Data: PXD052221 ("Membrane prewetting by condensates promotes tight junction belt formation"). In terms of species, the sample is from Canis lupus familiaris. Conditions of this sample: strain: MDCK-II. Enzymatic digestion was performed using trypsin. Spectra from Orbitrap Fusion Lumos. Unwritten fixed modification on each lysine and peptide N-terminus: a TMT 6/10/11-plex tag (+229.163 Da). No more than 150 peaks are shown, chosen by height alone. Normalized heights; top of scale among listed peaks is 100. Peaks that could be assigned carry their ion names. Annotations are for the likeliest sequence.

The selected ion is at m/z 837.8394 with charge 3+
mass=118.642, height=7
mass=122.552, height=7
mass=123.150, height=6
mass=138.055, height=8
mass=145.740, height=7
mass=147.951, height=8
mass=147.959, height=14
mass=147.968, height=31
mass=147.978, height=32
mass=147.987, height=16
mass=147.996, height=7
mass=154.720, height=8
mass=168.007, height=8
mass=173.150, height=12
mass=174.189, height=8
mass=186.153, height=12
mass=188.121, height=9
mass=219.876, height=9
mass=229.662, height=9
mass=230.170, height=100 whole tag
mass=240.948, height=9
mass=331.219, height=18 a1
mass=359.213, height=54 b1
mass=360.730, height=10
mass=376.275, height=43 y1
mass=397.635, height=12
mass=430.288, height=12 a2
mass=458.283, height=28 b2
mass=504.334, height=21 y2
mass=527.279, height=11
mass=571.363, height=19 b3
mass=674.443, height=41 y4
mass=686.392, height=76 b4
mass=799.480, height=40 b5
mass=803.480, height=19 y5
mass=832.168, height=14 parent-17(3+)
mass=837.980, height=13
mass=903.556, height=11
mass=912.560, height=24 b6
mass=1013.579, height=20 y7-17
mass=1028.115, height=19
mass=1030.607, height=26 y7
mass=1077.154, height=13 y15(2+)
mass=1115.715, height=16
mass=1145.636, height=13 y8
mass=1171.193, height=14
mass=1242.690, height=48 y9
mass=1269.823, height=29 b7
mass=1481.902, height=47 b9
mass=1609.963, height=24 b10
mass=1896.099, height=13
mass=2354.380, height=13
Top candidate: EVIDLIKPDQVEGIQK
Match probability: 0.99
Also possible: n/a
Mods: only the fixed ones; Formula: C105[13C]12H198N23[15N]3O33; Calculated monoisotopic mass: 2510.4928 Da; Mass error: +1.4 ppm; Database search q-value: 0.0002; Neutral mass: 2510.496 Da; Residues the ladder does not order: G13-I14